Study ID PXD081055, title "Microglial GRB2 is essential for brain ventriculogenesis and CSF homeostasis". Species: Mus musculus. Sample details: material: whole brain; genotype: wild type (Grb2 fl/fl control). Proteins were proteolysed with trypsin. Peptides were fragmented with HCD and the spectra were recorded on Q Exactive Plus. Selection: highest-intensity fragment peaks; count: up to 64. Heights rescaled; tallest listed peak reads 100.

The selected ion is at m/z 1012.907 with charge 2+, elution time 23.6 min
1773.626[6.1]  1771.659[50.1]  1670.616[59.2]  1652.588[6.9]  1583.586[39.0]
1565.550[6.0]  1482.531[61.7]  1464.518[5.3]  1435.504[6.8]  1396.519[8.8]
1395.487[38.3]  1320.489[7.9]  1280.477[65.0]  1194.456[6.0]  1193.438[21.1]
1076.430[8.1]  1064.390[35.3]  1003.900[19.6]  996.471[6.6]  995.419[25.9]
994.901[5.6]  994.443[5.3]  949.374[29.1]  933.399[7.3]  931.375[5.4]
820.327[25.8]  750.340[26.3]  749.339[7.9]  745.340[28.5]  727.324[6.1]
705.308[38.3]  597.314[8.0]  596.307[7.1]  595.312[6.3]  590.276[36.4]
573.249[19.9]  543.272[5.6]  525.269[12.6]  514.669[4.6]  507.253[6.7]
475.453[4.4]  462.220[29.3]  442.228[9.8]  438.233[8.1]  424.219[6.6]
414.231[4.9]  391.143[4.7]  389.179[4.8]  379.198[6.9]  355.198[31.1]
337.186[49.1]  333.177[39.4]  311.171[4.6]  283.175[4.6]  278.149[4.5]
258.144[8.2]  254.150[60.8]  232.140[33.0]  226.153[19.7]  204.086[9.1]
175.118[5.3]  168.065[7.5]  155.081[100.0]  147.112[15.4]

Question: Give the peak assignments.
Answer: y(1) (147.112); y(3) (333.177); y(4) (462.220); y(5) (590.276); y(6) (705.308); y(7) (820.327); y(8) (949.374); y(9) (1064.390); y(10) (1193.438); y(11) (1280.477); y(12) (1395.487); y(13) (1482.531); y(14) (1583.586); y(15) (1670.616); y(16) (1771.659); b(2) (155.081); b(3) (254.150); b(4) (355.198); b(5) (442.228); b(6) (543.272); b(8) (745.340); b(11) (1076.430); b(13) (1320.489); y(2)-H2O (258.144); y(5)-NH3 (573.249); y(8)-H2O (931.375); y(13)-H2O (1464.518); y(14)-H2O (1565.550); y(15)-H2O (1652.588); b(4)-H2O (337.186); b(5)-H2O (424.219); b(6)-H2O (525.269); b(8)-H2O (727.324); a(3) (226.153); a(5) (414.231); p-H2O++ (1003.900); int STSD (391.143)

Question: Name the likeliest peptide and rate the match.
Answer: PGVTSTSDSEDEDDQEGEK
Probability: 0.99